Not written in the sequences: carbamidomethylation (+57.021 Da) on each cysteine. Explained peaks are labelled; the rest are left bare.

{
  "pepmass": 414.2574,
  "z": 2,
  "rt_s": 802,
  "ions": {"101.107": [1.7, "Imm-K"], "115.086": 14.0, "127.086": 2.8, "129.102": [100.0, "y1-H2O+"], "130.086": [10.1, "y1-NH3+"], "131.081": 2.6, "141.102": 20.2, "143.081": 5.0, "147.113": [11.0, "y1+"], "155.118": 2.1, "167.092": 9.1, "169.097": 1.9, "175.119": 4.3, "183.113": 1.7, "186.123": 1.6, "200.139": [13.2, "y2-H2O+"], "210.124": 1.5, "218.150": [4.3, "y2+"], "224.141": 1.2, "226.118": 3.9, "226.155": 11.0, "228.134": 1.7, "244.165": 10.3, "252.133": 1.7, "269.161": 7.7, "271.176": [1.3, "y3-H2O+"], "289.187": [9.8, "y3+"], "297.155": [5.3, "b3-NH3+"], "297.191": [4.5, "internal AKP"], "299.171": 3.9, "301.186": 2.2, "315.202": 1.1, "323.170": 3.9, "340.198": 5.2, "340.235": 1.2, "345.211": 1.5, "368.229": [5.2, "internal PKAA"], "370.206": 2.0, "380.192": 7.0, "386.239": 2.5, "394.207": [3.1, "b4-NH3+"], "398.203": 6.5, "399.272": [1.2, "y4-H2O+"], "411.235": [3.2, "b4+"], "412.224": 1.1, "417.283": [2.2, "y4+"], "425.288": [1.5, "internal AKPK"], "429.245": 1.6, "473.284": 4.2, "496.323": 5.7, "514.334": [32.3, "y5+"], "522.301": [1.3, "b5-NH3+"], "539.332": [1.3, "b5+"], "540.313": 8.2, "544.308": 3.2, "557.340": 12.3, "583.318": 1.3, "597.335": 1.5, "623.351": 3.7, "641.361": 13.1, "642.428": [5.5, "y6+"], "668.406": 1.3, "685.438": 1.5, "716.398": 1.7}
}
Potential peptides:
1) [+43.0058]-AAKPKAAK (99%)
PTMs: carbamylation on the N-terminus
Elemental formula: C36H66N12O10
Mass error: -2.7 ppm
Protein match: Histone H1.5 (H1-5, P16401)
Protein's organism: Homo sapiens
Order not fixed by the main ion series: A1-A2

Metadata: Sample from Homo sapiens. Conditions of this sample: clinical group: histologically normal; time: adult; material: CD4+ T cells; extract: SDS-PAGE gel protein fractionation; method: gel fractionation, LTQ Orbitrap Velos; fraction: 09. Proteins were cut into peptides with trypsin. Spectra were acquired by HCD fragmentation.